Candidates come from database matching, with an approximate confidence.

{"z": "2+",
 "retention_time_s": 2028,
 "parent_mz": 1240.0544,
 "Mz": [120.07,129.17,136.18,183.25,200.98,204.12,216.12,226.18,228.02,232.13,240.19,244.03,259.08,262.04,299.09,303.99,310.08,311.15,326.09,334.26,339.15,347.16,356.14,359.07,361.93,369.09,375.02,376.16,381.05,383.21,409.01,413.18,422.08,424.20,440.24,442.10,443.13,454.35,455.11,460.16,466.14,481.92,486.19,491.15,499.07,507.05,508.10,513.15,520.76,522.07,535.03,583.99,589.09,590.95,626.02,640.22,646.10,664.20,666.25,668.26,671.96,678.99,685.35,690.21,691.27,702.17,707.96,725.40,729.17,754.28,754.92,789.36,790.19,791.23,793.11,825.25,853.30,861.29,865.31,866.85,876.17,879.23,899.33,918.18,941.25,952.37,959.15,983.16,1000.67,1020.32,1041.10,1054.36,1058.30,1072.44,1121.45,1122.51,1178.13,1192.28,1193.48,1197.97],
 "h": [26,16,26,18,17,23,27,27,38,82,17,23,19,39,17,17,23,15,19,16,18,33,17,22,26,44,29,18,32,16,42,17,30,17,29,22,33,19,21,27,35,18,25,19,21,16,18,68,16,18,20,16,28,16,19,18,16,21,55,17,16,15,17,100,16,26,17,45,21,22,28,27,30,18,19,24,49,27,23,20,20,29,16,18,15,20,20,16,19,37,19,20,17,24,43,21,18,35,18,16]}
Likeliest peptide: GFGFVC[Carbamidomethyl]FNAASEATC[Carbamidomethyl]AVTELN[Deamidated]GR
Match probability: 99%
Other contenders: n/a
Error: -0.1 ppm
Share of listed intensity explained: 30%
Protein match: Polyadenylate-binding protein (pAbp, P21187)
Residues: 328-350
Neutral mass: 2478.094 Da
Assignments: [(690.21, "y(6)"), (232.13, "y(2)"), (1121.45, "y(10)"), (409.01, "b(4)"), (262.04, "b(3)"), (1020.32, "y(9)"), (1192.28, "y(11)"), (347.16, "y(3)"), (381.05, "a(4)"), (589.09, "y(5)"), (460.16, "y(4)"), (789.36, "y(7)"), (120.07, "immonium F"), (244.03, "b(3)-H2O"), (442.10, "y(4)-H2O"), (1122.51, "y(10) isotope"), (1054.36, "b(10)-NH3"), (1193.48, "y(11) isotope"), (508.10, "b(5)"), (640.22, "a(6)"), (668.26, "b(6)"), (691.27, "y(6) isotope"), (983.16, "b(9)-NH3")]

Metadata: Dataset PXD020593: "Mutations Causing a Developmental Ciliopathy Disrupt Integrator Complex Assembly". The study's record names Drosophila melanogaster and Homo sapiens. Proteolysis: trypsin. Recorded on Orbitrap Fusion. The fragment scans are low resolution (about ±0.5 m/z).